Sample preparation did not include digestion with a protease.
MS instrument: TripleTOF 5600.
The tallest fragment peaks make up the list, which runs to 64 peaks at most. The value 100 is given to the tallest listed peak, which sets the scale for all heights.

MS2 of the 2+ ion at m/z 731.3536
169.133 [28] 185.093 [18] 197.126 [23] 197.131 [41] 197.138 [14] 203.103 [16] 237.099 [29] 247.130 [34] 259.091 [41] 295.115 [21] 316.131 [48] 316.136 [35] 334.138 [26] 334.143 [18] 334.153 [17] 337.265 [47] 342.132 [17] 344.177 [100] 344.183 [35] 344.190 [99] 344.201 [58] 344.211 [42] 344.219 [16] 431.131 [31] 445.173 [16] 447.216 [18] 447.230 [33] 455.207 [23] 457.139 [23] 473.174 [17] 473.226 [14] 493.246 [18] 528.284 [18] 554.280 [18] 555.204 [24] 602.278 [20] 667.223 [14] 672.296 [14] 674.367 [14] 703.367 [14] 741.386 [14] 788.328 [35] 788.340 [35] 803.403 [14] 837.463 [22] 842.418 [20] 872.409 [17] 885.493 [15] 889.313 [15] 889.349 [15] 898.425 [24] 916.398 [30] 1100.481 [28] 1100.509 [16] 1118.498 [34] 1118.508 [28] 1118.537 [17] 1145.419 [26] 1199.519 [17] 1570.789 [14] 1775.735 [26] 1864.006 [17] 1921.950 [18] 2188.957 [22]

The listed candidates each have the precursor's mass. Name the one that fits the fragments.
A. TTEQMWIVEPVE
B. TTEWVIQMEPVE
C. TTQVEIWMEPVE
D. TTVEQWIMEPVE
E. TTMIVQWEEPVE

Result: E, TTMIVQWEEPVE. Number of matched b and y ions: 5 for A, 5 for B, 5 for C, 5 for D and 11 for E.

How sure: 99%
Explained peaks: int MIV = 344.201, b(3)-H2O = 316.131, y(6) = 788.340, y(3) = 344.183, y(2) = 247.130, b(4) = 447.230, y(7) = 916.398, b(9) = 1118.508, y(4)-H2O = 455.207, b(7)-H2O = 842.418, y(5) = 602.278, b(5)-H2O = 528.284, b(2)-H2O = 185.093, b(3) = 334.143, b(9)-H2O = 1100.509, int WEE = 445.173, b(2) = 203.103, b(6) = 674.367, y(4) = 473.226